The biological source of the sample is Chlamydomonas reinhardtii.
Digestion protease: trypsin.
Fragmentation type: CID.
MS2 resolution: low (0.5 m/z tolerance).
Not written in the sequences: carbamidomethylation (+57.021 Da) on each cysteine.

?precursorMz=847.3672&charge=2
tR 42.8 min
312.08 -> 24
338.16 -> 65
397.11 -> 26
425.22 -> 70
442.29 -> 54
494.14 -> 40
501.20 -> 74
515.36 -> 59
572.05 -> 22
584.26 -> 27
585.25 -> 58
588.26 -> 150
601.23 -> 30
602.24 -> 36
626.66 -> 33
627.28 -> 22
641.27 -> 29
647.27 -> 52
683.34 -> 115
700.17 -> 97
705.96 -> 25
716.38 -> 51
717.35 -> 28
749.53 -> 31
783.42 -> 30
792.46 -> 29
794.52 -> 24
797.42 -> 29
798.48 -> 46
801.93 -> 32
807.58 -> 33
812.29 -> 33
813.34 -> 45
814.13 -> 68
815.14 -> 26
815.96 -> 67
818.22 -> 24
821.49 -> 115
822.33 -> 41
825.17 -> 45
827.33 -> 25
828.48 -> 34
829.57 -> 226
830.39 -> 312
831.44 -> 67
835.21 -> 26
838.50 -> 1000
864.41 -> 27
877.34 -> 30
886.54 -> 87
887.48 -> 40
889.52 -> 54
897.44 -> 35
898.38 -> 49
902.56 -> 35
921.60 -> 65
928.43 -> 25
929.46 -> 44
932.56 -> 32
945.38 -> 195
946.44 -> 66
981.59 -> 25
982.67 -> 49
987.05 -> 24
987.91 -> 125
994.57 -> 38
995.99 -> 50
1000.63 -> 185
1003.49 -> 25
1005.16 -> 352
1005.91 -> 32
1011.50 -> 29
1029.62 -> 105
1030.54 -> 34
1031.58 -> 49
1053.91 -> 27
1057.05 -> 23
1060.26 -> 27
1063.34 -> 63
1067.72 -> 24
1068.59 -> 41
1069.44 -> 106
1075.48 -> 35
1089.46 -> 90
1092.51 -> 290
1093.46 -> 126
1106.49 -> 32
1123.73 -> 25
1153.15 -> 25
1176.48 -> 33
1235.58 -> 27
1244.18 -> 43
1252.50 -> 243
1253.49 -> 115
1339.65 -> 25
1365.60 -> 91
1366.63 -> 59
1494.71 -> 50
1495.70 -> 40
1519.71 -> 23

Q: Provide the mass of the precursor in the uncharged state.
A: 1692.720 Da; that is (m/z − 1.00728) times 2.

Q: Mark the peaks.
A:
- parent-H2O^2, 838.50
- y6, 830.39
- y8, 1092.51
- y9, 1252.50
- y7, 945.38
- y4, 588.26
- y8 isotope, 1093.46
- y9 isotope, 1253.49
- y10^2, 683.34
- y10, 1365.60
- b9-NH3, 1089.46
- y3, 501.20
- b4-NH3, 425.22
- y6 isotope, 831.44
- y7 isotope, 946.44
- y2, 338.16
- y10 isotope, 1366.63
- b5-NH3, 585.25
- b4, 442.29
- y5, 716.38
- y11, 1494.71
- y6-NH3, 813.34
- y11 isotope, 1495.70
- b5, 602.24
- y8-NH3, 1075.48
- y6-H2O, 812.29
- b10-NH3, 1176.48
- b9, 1106.49
- y5 isotope, 717.35
- b7, 864.41
- b5-H2O, 584.26
- y7-NH3, 928.43
- b3-NH3, 312.08
- b12, 1519.71

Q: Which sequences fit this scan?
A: QAELCFDNQSYYR
Estimated probability: 0.99
Not ruled out: n/a